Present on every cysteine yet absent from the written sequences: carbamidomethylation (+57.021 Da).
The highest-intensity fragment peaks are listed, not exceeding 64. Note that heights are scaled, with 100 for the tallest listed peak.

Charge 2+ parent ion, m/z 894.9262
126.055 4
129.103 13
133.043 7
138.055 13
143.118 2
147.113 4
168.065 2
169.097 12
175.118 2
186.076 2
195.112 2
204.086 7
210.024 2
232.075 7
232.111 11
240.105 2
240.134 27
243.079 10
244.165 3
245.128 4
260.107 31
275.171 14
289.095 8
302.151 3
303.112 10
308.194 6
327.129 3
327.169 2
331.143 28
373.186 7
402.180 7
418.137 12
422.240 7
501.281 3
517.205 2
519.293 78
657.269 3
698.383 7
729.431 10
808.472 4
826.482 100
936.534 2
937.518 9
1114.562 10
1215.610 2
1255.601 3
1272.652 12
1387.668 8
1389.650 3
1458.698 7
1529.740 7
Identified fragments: 147.113 y1 +K; 275.171 y3 +GA; 422.240 y4 +F; 519.293 y5 +P; 729.431 y7 +PL; 826.482 y8 +P; 1114.562 y10 +CQ; 1215.610 y11 +T; 1272.652 y12 +G; 1387.668 y13 +D; 1458.698 y14 +A; 1529.740 y15 +A; 260.107 b2 +VC; 331.143 b3 +A; 402.180 b4 +A; 517.205 b5 +D; 129.103 y1-H2O; 937.518 y9-NH3; 1255.601 y12-NH3; 657.269 b7-H2O; 232.111 a2; 195.112 internal-PP; 232.075 internal-CA; 245.128 internal-PF; 289.095 internal-CQ; 302.151 internal-PFG; 303.112 internal-CAA; 308.194 internal-PPL; 373.186 internal-PFGA; 418.137 internal-CAAD; 133.043 imm. C(cam)
Leading candidate: VCAADGTCQPPLPFGAK
Match confidence: confident
Calculated mass: 1787.8335 Da
Precursor mass error: +2.4 ppm
Matched intensity: 79%
Backbone bonds with an ion: 12 of 16
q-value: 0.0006
Protein match: Uncharacterized protein (DPMN_124594, A0A9D4GTP5)
Location: 166-182
Taxon: Dreissena polymorpha

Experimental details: Sample: Dreissena polymorpha. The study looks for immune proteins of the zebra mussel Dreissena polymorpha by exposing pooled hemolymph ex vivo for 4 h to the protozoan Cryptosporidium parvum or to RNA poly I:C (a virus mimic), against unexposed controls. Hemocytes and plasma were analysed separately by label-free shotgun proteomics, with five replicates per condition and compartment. The protein sample was treated with trypsin for digestion. The instrument in this experiment was Q Exactive HF.